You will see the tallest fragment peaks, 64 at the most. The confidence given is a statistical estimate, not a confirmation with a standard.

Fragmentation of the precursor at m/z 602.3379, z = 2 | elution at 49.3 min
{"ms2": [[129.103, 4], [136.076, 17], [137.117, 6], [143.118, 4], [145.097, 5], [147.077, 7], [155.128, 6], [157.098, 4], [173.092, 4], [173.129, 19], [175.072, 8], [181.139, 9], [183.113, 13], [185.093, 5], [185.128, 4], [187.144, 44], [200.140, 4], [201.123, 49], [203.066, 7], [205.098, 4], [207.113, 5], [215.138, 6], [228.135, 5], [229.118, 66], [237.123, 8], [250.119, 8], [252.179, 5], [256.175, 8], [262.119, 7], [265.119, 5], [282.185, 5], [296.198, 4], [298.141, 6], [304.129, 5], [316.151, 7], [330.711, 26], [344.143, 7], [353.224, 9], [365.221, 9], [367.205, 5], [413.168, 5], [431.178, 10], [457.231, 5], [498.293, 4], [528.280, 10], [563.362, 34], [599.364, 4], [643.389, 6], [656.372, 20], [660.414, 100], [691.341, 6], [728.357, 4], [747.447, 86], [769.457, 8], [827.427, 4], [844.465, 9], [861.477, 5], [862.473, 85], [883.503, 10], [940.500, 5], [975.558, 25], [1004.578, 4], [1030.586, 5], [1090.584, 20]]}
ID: LDIDSPPITAR[Label:13C(6)]
Confidence: near certain, 99%
PTMs: a heavy SILAC label on R11 | Precursor error: +0.8 ppm | Bond coverage: 9 of 10 | Stretches of unproven order: P7-I8
Fragment matches: 660.414 -> y_6+; 747.447 -> y_7+; 862.473 -> y_8+; 229.118 -> b_2+; 201.123 -> a_2+; 187.144 -> internal-IT-CO; 563.362 -> y_5+; 330.711 -> y_6++; 975.558 -> y_9+; 1090.584 -> y_10+; 431.178 -> internal-DIDS; 353.224 -> y_3+; 181.139 -> y_1+; 844.465 -> y_8-H2O+; 365.221 -> y_7-H2O++; 175.072 -> internal-DS-CO; 203.066 -> internal-DS; 344.143 -> internal-DID; 316.151 -> internal-IDS; 643.389 -> y_6-NH3+; 215.138 -> internal-IT; 298.141 -> internal-IDS-H2O; 252.179 -> y_2+; 457.231 -> b_4+; 282.185 -> y_5++; 145.097 -> internal-TA-CO; 185.093 -> internal-SP; 173.092 -> internal-TA; 157.098 -> internal-SP-CO

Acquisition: organism=Homo sapiens. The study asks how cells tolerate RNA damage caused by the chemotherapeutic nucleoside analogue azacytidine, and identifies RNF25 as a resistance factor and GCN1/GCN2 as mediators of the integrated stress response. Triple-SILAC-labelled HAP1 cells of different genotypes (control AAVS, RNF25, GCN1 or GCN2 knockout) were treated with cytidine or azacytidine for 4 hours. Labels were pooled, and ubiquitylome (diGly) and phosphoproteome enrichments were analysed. Recorded for this sample: strain: HAP1; material: cells; dose: 5 µM; time: 4 hours; extract: diGly (ubiquitin remnant) peptide enrichment. The protease here was trypsin. Setup: Q Exactive Plus, HCD.